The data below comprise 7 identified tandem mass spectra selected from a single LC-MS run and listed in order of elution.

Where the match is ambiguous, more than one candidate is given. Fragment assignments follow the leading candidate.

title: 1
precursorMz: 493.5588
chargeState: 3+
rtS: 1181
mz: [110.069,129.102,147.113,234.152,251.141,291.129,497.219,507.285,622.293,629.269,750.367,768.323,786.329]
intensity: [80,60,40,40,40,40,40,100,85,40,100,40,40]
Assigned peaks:
- 129.102: y1-H2O+
- 147.113: y1+
- 497.219: b4+
- 507.285: y5+
- 750.367: y8+
- 768.323: b7-H2O+
- 786.329: b7+
Best match: MLHDMTGADSSVSK
Match confidence: strong, 90%

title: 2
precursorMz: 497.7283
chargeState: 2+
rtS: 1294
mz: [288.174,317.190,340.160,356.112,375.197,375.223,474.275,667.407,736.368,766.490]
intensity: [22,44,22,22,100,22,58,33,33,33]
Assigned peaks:
- 356.112: b3-H2O+
- 375.197: y3+
- 474.275: y4+
- 736.368: y6+
Best match: EEDFVAER
Match confidence: strong, 90%

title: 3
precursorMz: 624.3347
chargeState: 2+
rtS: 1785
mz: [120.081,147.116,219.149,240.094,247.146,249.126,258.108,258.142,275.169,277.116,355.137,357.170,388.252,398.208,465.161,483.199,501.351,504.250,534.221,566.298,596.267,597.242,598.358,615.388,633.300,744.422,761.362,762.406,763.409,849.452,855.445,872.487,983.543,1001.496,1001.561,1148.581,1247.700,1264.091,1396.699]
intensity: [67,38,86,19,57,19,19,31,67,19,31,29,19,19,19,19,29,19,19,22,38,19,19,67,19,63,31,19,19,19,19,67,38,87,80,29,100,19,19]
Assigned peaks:
- 120.081: immonium F
- 219.149: a2+
- 247.146: b2+
- 258.108: int(EQ)
- 258.142: y2-NH3+
- 275.169: y2+
- 388.252: y3+
- 504.250: b4+
- 534.221: int(FEQE)
- 566.298: y9-NH3++
- 598.358: y5-NH3+
- 615.388: y5+
- 633.300: b5+
- 744.422: y6+
- 855.445: y7-NH3+
- 872.487: y7+
- 1148.581: y9+
Best match: VFEQENLLQK
Match confidence: very strong, 99%

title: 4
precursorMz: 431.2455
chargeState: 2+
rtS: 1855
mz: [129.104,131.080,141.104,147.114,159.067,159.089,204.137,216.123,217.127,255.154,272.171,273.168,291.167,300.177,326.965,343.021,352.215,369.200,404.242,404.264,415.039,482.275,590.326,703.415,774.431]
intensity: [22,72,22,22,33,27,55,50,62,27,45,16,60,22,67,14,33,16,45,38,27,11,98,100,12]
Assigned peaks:
- 129.104: y1-H2O+
- 131.080: a2+
- 147.114: y1+
- 204.137: y2+
- 291.167: y3+
- 352.215: y6++
- 590.326: y5+
- 703.415: y6+
Best match: SALWLSGK
Match confidence: very strong, 99%

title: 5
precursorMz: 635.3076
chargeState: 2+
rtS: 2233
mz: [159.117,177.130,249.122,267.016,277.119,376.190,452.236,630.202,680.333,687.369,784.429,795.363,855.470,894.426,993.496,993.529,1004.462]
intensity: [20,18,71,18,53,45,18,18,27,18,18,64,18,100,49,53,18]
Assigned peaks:
- 249.122: a2+
- 277.119: b2+
- 376.190: b3+
- 680.333: y5+
- 795.363: y6+
- 894.426: y7+
- 993.496: y8+
Best match: FEVVDIDNYR
Match confidence: strong, 90%

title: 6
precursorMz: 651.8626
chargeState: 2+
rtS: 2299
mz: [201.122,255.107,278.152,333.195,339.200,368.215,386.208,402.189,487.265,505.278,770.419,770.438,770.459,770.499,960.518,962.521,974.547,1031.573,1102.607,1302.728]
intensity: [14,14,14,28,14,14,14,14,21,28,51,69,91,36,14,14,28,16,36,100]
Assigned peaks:
- 201.122: b2+
- 333.195: y3+
- 386.208: b5+
- 770.459: y8+
- 974.547: y10+
- 1031.573: y11+
- 1102.607: y12+
- 1302.728: prec+
Best match: SIAGGFPLAGVTGR
Match confidence: strong, 90%

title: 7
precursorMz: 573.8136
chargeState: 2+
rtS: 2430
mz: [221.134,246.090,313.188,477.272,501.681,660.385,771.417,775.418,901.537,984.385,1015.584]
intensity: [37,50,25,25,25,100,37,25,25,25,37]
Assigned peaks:
- 246.090: b2+
- 313.188: int(IQA)
- 660.385: y6+
- 771.417: y7-NH3+
- 901.537: y8+
- 1015.584: y9+
Best match: MNIQALLSEK
Match confidence: strong, 90%

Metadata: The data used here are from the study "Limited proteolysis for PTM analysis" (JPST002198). Digestion enzyme: trypsin. MS/MS acquired on TripleTOF 5600.